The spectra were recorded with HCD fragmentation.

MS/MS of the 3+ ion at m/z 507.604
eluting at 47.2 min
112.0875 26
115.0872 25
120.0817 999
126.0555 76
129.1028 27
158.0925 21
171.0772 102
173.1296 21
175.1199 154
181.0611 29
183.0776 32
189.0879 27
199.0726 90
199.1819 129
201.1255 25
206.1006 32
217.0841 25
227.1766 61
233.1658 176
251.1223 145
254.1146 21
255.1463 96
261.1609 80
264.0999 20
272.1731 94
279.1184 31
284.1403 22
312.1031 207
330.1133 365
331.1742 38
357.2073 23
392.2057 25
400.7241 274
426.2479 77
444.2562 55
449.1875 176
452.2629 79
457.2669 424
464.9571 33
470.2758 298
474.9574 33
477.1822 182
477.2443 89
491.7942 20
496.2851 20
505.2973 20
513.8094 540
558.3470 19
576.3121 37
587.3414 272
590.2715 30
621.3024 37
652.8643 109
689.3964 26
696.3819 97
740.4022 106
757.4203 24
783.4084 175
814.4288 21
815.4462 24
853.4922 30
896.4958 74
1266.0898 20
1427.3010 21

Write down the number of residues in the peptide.
Number of residues: 13.

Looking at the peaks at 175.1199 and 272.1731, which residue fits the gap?
Between the peaks lies a gap of 97.0532, matching proline (P), for which the residue mass is 97.0528.

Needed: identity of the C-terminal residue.
The residue is arginine (R).

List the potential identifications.
ESMFLLSSRPTPR - 0.99

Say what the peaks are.
y1 at 175.1199 | y2 at 272.1731 | y4 at 470.2758 | y6++ at 357.2073 | y7++ at 400.7241 | y8++ at 457.2669 | y9++ at 513.8094 | y10++ at 587.3414 | y11++ at 652.8643 | y12++ at 696.3819 | b2 at 217.0841 | y1-NH3 at 158.0925 | y2-NH3 at 255.1463 | y4-H2O at 452.2629 | y7-NH3 at 783.4084 | y8-NH3 at 896.4958 | y9-NH3++ at 505.2973 | b2-H2O at 199.0726 | b3-H2O at 330.1133 | b4-H2O at 477.1822 | b5-H2O at 590.2715 | a2 at 189.0879 | internal LS-CO at 173.1296 | internal LL-CO at 199.1819 | internal LS at 201.1255 | internal LL at 227.1766 | internal FL-CO at 233.1658 | internal MF-CO at 251.1223 | internal FL at 261.1609 | internal MF at 279.1184 | internal SSR at 331.1742 | internal LSSR at 444.2562 | imm(R-NH3) at 112.0875 | imm(F) at 120.0817

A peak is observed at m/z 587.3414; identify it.
What appears at m/z 587.3414 is y10++, namely the last 10 residues (FLLSSRPTPR), charge 2+.

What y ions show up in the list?
y1, y2, y4, y6, y7, y8, y9, y10, y11 and y12.